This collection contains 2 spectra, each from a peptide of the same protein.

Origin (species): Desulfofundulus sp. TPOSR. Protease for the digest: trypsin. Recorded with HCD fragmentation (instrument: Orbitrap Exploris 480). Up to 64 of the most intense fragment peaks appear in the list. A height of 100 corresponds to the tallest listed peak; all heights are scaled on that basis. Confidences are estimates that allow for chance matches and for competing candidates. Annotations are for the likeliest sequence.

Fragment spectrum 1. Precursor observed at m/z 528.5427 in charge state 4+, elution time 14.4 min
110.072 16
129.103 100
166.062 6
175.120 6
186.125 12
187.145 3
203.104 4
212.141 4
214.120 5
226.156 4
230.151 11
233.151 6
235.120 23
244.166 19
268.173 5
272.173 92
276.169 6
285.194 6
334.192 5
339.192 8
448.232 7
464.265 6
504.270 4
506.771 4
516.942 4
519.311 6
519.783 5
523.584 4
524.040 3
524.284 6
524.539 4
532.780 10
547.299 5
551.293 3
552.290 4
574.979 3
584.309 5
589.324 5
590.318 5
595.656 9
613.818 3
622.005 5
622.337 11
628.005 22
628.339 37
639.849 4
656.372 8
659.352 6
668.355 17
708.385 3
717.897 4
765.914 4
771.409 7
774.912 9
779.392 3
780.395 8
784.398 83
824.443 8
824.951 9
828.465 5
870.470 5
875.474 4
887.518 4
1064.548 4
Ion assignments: 233.151 y2 +TL, 334.192 y3 +T, 519.311 y5 +GK, 656.372 y6 +H, 771.409 y7 +D, 870.470 y8 +V, 504.270 y9(2+) +H, 1064.548 y10 +G, 532.780 y10(2+), 589.324 y11(2+) +I, 639.849 y12(2+) +T, 668.355 y13(2+) +G, 717.897 y14(2+) +V, 774.912 y15(2+) +N, 516.942 y15(3+), 824.443 y16(2+) +V, 595.656 y17(3+) +H, 628.005 y18(3+) +P, 230.151 b2 +TK, 464.265 b4 +PH, 339.192 b6(2+) +VN, 765.914 y15-18(2+), 212.141 b2-18, 659.352 b6-18, 524.040 parent-18(4+), 524.284 parent-17(4+), 448.232 internal PHVN, 547.299 internal PHVNV, 110.072 H immonium, 524.539 parent-17(4+) M+1, 628.339 y18(3+) M+1, 824.951 y16(2+) M+1
Shortlist: {"TKPHVNVGTIGHVDHGKTTL": 0.99}

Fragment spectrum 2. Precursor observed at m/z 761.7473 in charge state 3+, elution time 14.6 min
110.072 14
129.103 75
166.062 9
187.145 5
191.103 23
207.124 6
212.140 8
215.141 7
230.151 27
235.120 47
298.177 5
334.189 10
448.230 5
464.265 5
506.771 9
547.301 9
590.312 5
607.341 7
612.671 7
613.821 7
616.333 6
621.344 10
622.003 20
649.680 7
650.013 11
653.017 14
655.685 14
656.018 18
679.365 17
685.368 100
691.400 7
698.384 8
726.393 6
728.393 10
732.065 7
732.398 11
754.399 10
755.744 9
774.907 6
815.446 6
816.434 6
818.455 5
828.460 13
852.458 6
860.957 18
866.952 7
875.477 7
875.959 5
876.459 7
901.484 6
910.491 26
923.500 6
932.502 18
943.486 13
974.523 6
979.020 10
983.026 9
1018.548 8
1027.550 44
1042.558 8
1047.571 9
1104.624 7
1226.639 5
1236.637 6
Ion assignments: 191.103 y2 +TA, 691.400 y7, 828.460 y8 +H, 943.486 y9 +D, 1042.558 y10 +V, 590.312 y11(2+) +H, 1236.637 y12 +G, 754.399 y15(2+) +GTI, 860.957 y17(2+) +NV, 910.491 y18(2+) +V, 979.020 y19(2+) +H, 653.017 y19(3+), 1027.550 y20(2+) +P, 685.368 y20(3+), 230.151 b2 +TK, 464.265 b4 +PH, 1104.624 b11, 621.344 b12(2+) +H, 728.393 b14(2+) +VD, 901.484 y18-18(2+), 1018.548 y20-18(2+), 212.140 b2-18, 816.434 b8-17, 755.744 parent-18(3+), 334.189 internal PHV, 448.230 internal PHVN, 547.301 internal PHVNV, 110.072 H immonium
Shortlist: {"TKPHVNVGTIGHVDHGKTTLTA": 0.99}

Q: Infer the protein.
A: Elongation factor Tu (tuf, A0A1M6M036, Desulfofundulus thermosubterraneus).

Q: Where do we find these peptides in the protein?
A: TKPHVNVGTIGHVDHGKTTL (9-28), TKPHVNVGTIGHVDHGKTTLTA (9-30).

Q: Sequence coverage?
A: Covered residues: 22/400 (6%).